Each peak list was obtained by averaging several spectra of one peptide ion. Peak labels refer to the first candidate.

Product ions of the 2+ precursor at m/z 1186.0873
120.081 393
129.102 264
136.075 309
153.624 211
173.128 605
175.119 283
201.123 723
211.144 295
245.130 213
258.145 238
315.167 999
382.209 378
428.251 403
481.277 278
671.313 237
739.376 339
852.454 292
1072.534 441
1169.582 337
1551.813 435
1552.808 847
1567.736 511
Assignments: 852.45 -> y7, 1072.53 -> y9 +GY, 1552.81 -> y14, 201.12 -> b2 +SI, 315.17 -> b3 +N, 428.25 -> b4 +L, 129.10 -> y1-H2O, 258.15 -> y2-NH3, 671.31 -> b6-NH3, 173.13 -> a2, 245.13 -> int(LM), 382.21 -> int(PGLN), 481.28 -> int(PGLNV), 136.08 -> immonium Y
ID: SINLMEMPGLNVGYLSYN(deam)VQK, high
Modifications: deamidation on N18 | Elemental formula: C105H167N25O33S2 | Calculated mass: 2370.1600 Da | Matched intensity: 69% | Cleavages seen: 6 of 20 | Protein: Dipeptide-binding protein (dppA, P23847) | Protein's organism: Escherichia coli | Order not shown by the fragments: S1-I2, M5-M7, P8-V12, G13-Y14, L15-K21

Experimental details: Source species: Escherichia coli. Fragmentation = HCD.